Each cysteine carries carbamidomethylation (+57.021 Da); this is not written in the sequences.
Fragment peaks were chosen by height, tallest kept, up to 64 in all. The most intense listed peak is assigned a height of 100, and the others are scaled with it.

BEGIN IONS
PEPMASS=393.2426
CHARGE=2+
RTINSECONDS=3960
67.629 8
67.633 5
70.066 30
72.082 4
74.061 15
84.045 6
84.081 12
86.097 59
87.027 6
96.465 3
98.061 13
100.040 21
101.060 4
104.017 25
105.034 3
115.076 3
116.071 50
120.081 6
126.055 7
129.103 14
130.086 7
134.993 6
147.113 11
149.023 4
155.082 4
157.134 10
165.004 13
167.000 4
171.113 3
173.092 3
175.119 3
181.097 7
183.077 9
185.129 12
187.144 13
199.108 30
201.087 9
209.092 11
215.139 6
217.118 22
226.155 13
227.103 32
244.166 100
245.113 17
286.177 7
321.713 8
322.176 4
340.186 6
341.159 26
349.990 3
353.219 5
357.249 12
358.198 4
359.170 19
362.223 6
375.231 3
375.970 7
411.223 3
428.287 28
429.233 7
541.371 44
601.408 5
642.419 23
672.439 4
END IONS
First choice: [Acetyl]-TTLALPK
Reliability: 0.80
Fragment annotation:
70.066 → imm(P)
74.061 → imm(T)
84.081 → imm(K-NH3)
86.097 → imm(L/I)
116.071 → a1
129.103 → y1-H2O
130.086 → y1-NH3
147.113 → y1
157.134 → int LA-CO
185.129 → int LA
187.144 → int TL-CO
215.139 → int TL
217.118 → a2
226.155 → y2-H2O
227.103 → b2-H2O
244.166 → y2
245.113 → b2
286.177 → int TLA
321.713 → y6^2
340.186 → b3-H2O
357.249 → y3
358.198 → b3
411.223 → b4-H2O
428.287 → y4
429.233 → b4
541.371 → y5
642.419 → y6

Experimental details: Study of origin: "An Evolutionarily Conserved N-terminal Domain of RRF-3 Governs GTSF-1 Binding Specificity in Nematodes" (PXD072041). Organisms in this study: Caenorhabditis briggsae and Pristionchus pacificus. Enzyme: trypsin. The spectra come from Q Exactive Plus, and fragmentation was by HCD.